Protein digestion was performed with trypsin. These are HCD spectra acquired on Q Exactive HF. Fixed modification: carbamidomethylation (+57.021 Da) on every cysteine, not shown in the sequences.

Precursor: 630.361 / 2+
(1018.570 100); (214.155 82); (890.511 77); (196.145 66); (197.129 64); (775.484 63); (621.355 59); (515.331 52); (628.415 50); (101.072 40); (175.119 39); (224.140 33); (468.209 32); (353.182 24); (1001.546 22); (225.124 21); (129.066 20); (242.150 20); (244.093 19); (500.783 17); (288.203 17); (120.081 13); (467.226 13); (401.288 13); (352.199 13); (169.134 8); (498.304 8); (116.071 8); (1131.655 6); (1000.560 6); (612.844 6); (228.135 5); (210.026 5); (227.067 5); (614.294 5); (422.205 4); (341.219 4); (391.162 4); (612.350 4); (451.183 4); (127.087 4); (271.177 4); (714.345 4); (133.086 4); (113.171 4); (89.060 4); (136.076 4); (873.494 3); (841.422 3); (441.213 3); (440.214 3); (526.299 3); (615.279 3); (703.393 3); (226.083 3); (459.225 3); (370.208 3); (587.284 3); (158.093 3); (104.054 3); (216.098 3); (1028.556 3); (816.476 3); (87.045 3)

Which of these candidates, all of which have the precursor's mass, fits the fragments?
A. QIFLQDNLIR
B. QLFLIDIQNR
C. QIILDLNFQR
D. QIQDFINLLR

QIQDFINLLR (D). Matched b and y ions: 7 for A, 4 for B, 4 for C and 11 for D.

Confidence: near certain
Matched peaks:
y1: 175.119
y2: 288.203
y3: 401.288
y4: 515.331
y5: 628.415
y6: 775.484
y7: 890.511
y8: 1018.570
y9: 1131.655
b2: 242.150
b3: 370.208
y1-NH3: 158.093
y2-NH3: 271.177
y4-NH3: 498.304
y8-H2O: 1000.560
y8-NH3: 1001.546
y8-H2O(2+): 500.783
b2-H2O: 224.140
b2-NH3: 225.124
b3-H2O: 352.199
b3-NH3: 353.182
b4-H2O: 467.226
b4-NH3: 468.209
b5-H2O: 614.294
b5-NH3: 615.279
b7-H2O: 841.422
a1: 101.072
a2: 214.155
p-H2O(2+): 621.355
int(QD-CO): 216.098
int(IN): 228.135
int(QD): 244.093
int(INL): 341.219
int(QDF): 391.162
imm(F): 120.081